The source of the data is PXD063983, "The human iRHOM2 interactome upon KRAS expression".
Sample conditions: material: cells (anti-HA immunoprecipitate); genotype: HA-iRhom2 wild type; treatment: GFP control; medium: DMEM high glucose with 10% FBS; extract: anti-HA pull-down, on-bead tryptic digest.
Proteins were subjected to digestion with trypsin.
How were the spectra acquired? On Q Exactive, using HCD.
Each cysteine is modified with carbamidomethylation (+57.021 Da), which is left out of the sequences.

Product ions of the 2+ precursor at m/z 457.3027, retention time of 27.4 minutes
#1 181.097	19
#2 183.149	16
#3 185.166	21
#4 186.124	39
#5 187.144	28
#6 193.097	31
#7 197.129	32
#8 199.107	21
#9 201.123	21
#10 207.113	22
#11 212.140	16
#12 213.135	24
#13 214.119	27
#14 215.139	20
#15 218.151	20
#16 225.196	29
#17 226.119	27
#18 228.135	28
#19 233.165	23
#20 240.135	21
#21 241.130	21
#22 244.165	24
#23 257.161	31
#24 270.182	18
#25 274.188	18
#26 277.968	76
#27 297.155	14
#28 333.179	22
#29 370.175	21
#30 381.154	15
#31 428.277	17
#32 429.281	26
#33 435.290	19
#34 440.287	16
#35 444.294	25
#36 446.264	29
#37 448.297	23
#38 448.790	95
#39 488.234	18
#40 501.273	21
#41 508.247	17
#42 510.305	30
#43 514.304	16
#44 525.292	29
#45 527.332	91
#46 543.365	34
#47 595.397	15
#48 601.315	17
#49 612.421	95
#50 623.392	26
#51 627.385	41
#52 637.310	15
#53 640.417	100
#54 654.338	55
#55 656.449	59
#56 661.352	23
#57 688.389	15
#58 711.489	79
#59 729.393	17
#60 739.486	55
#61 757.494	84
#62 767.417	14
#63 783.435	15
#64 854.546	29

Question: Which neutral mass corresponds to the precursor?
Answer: Neutral mass = 2 × (m/z − 1.00728) = 912.591 Da.

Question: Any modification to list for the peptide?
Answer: No reportable modification.

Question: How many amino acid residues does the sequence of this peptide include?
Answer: The peptide has 8 residues.

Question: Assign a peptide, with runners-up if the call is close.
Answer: RTLVGLVR
Confidence: 0.99
Alternatives: -

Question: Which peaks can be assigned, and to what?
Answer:
640.417: b6+
448.790: prec-NH3++
612.421: a6+
527.332: b5+
757.494: y7+
711.489: a7+
656.449: y6+
739.486: b7+
543.365: y5+
257.161: y2-NH3+
510.305: b5-NH3+
623.392: b6-NH3+
444.294: y4+
448.297: prec-H2O++
241.130: b2-NH3+
274.188: y2+
270.182: int. LVG

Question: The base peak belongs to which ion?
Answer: m/z 640.417 represents b6+, namely the first 6 residues (RTLVGL), charge 1+.

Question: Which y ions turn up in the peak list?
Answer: y2, y4, y5, y6 and y7.